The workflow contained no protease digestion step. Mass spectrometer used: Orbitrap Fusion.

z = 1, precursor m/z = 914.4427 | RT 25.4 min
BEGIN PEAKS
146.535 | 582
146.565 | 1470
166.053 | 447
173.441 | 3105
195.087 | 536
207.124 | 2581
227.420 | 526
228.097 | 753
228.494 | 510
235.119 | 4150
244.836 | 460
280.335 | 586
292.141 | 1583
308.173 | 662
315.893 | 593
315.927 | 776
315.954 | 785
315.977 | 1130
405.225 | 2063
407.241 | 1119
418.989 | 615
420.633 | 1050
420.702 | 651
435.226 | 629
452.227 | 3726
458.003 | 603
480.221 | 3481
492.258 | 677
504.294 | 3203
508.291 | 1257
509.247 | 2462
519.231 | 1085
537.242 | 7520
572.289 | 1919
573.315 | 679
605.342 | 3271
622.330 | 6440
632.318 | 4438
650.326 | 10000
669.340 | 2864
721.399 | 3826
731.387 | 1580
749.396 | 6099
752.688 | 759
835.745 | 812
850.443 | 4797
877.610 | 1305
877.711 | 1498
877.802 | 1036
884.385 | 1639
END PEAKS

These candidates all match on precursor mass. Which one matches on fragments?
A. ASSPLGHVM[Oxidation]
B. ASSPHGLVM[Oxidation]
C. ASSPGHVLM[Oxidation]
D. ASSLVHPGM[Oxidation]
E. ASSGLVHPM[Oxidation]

Answer: B
Match counts for b and y ions: 5 for A, 8 for B, 5 for C, 3 for D and 3 for E.

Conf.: very high, 99%
Assigned peaks: {"b7": 650.326, "b6": 537.242, "a7": 622.330, "b8": 749.396, "parent-CH4SO": 850.443, "b7-H2O": 632.318, "a8": 721.399, "a5": 452.227, "b5": 480.221, "y6-CH4SO": 605.342, "int PHGLV": 504.294, "y6": 669.340, "a6": 509.247, "int PHGL": 405.225, "y5": 572.289, "int PHG": 292.141, "b8-H2O": 731.387, "y5-CH4SO": 508.291, "int HGLV": 407.241, "b6-H2O": 519.231, "int HGL": 308.173, "y4": 435.226, "y1": 166.053}